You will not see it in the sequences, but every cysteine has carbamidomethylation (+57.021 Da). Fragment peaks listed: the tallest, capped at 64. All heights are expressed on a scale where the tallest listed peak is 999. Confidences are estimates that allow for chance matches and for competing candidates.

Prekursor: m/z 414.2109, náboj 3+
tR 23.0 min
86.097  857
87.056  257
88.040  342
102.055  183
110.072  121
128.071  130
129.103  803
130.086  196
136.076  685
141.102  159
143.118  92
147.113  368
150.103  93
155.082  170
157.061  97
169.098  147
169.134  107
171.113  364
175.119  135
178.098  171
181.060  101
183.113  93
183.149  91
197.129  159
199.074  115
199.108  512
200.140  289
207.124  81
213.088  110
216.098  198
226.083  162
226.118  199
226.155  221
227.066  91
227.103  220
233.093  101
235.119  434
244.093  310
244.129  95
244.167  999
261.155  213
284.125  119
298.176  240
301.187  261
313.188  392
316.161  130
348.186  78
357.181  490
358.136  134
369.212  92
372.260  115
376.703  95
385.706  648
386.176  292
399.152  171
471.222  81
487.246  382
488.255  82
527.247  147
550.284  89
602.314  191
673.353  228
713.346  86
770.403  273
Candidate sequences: {"NENLPADDKPK": "99%"}
Mods: none
Error: +1.1 ppm
Bond coverage: 8 of 10
Measured neutral mass: 1239.611 Da
Matched peaks: L/I immonium 86.097, a1 87.056, D immonium 88.040, E immonium 102.055, y1-H2O 129.103, y1-NH3 130.086, y1 147.113, a2 216.098, b2-H2O 226.083, y2-H2O 226.155, b2-NH3 227.066, b2 244.093, y2 244.167, int(PAD) 284.125, b3 358.136, y3 372.260, y7-H2O 2+ 376.703, y7 2+ 385.706, int(PADD) 399.152, b4 471.222, int(PADDK) 527.247, y5 602.314, y6 673.353, y7 770.403

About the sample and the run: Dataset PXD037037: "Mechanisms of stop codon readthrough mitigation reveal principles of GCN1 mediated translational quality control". Species listed for the study: Caenorhabditis elegans and Homo sapiens. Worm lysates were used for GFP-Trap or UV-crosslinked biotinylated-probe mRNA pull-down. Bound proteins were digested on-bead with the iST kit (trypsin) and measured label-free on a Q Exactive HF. enzyme=trypsin. Acquisition: HCD on Q Exactive HF.